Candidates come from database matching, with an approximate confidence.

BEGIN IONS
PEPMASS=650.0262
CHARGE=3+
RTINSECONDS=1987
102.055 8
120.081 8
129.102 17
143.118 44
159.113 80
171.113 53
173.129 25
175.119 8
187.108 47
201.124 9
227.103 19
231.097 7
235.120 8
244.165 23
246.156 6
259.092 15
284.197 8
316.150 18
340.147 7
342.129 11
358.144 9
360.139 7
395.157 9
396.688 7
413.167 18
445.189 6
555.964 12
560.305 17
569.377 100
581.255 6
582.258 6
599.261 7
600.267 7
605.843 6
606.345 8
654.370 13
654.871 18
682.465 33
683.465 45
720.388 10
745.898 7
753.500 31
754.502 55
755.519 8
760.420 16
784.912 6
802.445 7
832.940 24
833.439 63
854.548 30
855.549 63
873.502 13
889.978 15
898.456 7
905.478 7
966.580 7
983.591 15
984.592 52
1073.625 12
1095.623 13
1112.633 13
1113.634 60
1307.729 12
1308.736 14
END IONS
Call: AVLPEMPHSIISIGGTTPK
Assignment confidence: confident
Modifications: none; Calculated monoisotopic mass: 1947.0499 Da; Precursor mass error: +3.5 ppm; Measured neutral mass: 1947.057 Da
Fragment ions: 102.055 = immonium E, 129.102 = y1-H2O, 143.118 = a2, 171.113 = b2, 244.165 = y2, 284.197 = b3, 560.305 = y6, 605.843 = y12++, 606.345 = y12++ isotope, 654.370 = y13++, 654.871 = y13++ isotope, 760.420 = y8, 832.940 = y16++, 873.502 = y9, 1073.625 = y11, 1307.729 = y13, 1308.736 = y13 isotope
Probably mixed in: SVEETALPLLAR (2+, m/z 649.87): 175.119 = y1, 187.108 = b2, 246.156 = y2, 316.150 = b3, 445.189 = b4, 569.377 = y5, 682.465 = y6, 753.500 = y7, 854.548 = y8, 983.591 = y9, 1112.633 = y10

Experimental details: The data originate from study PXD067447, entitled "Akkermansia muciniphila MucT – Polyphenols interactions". Sample organism: Akkermansia muciniphila ATCC BAA-835. Experimental condition: strain: MucT (ATCC BAA-835); material: cells; medium: basal medium; treatment: vehicle control; time: 21 h. Proteolysis was carried out with trypsin. Fragmentation was carried out by HCD, with Orbitrap Exploris 480 as the instrument.